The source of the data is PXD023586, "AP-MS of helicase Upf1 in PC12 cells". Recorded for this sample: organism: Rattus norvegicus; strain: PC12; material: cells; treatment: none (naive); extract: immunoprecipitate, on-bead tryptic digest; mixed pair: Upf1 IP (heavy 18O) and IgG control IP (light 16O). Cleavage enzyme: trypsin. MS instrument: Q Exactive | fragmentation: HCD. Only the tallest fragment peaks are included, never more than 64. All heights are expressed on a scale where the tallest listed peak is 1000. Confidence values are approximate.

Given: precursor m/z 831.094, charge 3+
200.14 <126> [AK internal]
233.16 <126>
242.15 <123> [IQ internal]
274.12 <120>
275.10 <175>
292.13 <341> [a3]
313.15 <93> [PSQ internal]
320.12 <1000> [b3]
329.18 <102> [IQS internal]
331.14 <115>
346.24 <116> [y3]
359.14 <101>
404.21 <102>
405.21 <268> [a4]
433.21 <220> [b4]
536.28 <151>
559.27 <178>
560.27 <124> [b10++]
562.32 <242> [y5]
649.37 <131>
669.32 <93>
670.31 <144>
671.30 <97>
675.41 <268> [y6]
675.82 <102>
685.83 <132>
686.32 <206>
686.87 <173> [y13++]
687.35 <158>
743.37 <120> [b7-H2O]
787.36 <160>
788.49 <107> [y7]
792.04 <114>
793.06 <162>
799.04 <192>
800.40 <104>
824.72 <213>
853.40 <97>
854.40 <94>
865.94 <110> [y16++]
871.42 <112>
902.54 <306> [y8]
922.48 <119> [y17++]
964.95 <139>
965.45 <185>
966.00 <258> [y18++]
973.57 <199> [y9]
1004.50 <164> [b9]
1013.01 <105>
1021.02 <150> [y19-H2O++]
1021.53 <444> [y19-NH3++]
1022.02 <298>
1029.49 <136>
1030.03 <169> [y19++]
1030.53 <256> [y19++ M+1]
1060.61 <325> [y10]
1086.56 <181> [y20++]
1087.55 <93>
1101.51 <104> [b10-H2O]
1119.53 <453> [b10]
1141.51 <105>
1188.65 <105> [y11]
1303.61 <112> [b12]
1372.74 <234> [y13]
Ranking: {"N(deam)GFIQSLKDDPSQSANLLSEAKK": "98%"}
PTMs: deamidation on N1; Calculated monoisotopic mass: 2490.2602 Da; Bond coverage: 15 of 22; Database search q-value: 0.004; Measured neutral mass: 2490.260 Da; Order not fixed by the main ion series: N1-F3, K8-D9, P11-S12, S19-E20, A21-K23